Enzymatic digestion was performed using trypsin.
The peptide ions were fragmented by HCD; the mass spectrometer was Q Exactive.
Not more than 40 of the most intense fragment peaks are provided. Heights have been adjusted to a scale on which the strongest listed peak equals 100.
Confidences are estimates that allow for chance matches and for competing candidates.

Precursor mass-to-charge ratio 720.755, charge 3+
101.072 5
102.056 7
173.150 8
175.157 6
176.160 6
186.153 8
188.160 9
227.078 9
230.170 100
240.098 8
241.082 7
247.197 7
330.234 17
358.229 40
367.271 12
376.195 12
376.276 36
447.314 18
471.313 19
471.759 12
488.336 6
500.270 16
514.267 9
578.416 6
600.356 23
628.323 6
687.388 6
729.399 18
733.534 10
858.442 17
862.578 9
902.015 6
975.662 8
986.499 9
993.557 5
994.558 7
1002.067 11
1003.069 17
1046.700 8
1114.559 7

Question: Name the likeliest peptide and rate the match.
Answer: (tmt)-QLEEEQQALQ(deam)K(tmt)K(tmt)
Confidence: 99%

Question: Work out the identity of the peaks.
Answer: immonium Q 101.072, immonium E 102.056, whole tag 230.170, a1 330.234, b1 358.229, y2^2 367.271, y1 376.276, b2 471.313, y4^2 488.336, b3 600.356, b4 729.399, y2 733.534, b5 858.442, y3 862.578, y11^2 902.015, y4 975.662, b6 986.499, y5 1046.700, b7 1114.559